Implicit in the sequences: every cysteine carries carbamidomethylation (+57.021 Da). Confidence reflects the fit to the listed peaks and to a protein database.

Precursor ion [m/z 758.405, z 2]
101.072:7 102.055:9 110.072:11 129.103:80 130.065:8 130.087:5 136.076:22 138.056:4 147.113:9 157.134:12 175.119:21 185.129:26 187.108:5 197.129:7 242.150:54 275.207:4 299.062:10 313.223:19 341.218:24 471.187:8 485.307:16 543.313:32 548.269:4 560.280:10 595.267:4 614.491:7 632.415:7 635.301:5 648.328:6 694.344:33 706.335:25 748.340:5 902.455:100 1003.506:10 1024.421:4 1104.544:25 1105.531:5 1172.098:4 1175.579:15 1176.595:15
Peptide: ALGVATTPVASGETNK - 99%
Mods: none
Chemical formula: C64H110N18O24
Theoretical neutral mass: 1514.7940 Da
Share of listed intensity explained: 63%
Observed mass: 1514.795 Da
Assigned peaks:
y1 147.113
y5 548.269
y6 635.301
y7 706.335
y9 902.455
y10 1003.506
y11 1104.544
y12 1175.579
b2 185.129
b3 242.150
b4 341.218
y1-18 129.103
y1-17 130.087
a2 157.134
a4 313.223
int(PV) 197.129
immonium E 102.055

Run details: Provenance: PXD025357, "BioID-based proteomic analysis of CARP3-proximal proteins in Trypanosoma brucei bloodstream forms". The sample is from Trypanosoma brucei. Sample details: material: cells; time: bloodstream form. Proteolysis: trypsin. Measurements were performed with Q Exactive as the instrument. The peak lists were processed by MaxQuant, which moves fragments of known charge to their 1+ m/z.